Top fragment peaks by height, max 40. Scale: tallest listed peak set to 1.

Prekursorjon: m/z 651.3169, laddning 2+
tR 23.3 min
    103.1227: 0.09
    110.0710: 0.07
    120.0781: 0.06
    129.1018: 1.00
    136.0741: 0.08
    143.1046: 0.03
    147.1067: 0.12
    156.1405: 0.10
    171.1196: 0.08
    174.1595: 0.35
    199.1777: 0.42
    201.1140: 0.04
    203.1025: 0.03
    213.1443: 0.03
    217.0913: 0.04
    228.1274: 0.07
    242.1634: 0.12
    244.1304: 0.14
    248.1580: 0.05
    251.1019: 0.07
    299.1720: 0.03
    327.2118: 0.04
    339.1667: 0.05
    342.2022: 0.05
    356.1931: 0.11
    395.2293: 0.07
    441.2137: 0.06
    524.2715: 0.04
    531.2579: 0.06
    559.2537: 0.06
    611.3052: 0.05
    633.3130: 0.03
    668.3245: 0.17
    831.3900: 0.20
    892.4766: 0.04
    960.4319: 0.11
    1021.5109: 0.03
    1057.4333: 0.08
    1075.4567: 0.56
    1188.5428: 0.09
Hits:
* IIDEYGSEFTK 99%
Modified residues: none
Formula: C59H88N12O21
Monoisotopic mass: 1300.6187 Da
Precursor error: +0.4 ppm
Matched intensity: 59%
Bonds covered: 9 of 10
Order not shown by the fragments: T10-K11
Peak identities:
    103.1227: 0.09 unassigned
    110.0710: 0.07 unassigned
    120.0781: 0.06 unassigned
    129.1018: 1.00 y1-H2O
    136.0741: 0.08 immonium Y
    143.1046: 0.03 unassigned
    147.1067: 0.12 unassigned
    156.1405: 0.10 unassigned
    171.1196: 0.08 unassigned
    174.1595: 0.35 unassigned
    199.1777: 0.42 a2
    201.1140: 0.04 unassigned
    203.1025: 0.03 unassigned
    213.1443: 0.03 unassigned
    217.0913: 0.04 unassigned
    228.1274: 0.07 unassigned
    242.1634: 0.12 unassigned
    244.1304: 0.14 unassigned
    248.1580: 0.05 y2
    251.1019: 0.07 unassigned
    299.1720: 0.03 unassigned
    327.2118: 0.04 unassigned
    339.1667: 0.05 unassigned
    342.2022: 0.05 b3
    356.1931: 0.11 unassigned
    395.2293: 0.07 y3
    441.2137: 0.06 unassigned
    524.2715: 0.04 y4
    531.2579: 0.06 unassigned
    559.2537: 0.06 unassigned
    611.3052: 0.05 y5
    633.3130: 0.03 unassigned
    668.3245: 0.17 y6
    831.3900: 0.20 y7
    892.4766: 0.04 unassigned
    960.4319: 0.11 y8
    1021.5109: 0.03 unassigned
    1057.4333: 0.08 unassigned
    1075.4567: 0.56 y9
    1188.5428: 0.09 y10

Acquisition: Digestion was done with trypsin.